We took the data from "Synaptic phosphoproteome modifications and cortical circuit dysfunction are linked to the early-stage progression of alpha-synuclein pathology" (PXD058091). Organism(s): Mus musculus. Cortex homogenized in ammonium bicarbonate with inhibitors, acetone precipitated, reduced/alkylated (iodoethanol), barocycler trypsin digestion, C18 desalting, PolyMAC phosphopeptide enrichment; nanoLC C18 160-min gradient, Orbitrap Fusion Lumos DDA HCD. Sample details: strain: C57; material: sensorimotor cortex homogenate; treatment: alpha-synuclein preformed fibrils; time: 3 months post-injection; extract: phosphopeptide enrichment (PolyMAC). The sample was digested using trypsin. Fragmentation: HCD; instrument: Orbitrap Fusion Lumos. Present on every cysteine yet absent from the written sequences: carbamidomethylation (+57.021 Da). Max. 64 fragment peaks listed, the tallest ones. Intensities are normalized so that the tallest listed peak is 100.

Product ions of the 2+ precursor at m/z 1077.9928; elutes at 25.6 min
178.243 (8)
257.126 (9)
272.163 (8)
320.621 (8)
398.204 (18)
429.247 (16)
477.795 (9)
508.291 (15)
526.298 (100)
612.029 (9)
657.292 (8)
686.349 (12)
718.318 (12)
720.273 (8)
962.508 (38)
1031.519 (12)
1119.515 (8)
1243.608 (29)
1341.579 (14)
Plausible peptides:
- SLAASGAQQPDS[Phospho]PGGPQPPGQK [0.90]
PTMs: phosphorylation on S12 | Calculated monoisotopic mass: 2153.9743 Da | Share of listed intensity explained: 70% | Bonds covered: 6 of 21 | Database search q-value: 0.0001 | Protein: Intracellular hyaluronan-binding protein 4 (Habp4, Q9JKS5) | Residues: 97-118 | Organism: Mus musculus | Precursor neutral mass: 2153.971 Da
Peak identities: 526.30 [y5]; 962.51 [y10]; 1243.61 [y13-H3PO4]; 429.25 [y4]; 1341.58 [y13]; 686.35 [b8]; 1031.52 [y11-H3PO4]; 257.13 [internal QQ]; 272.16 [b3]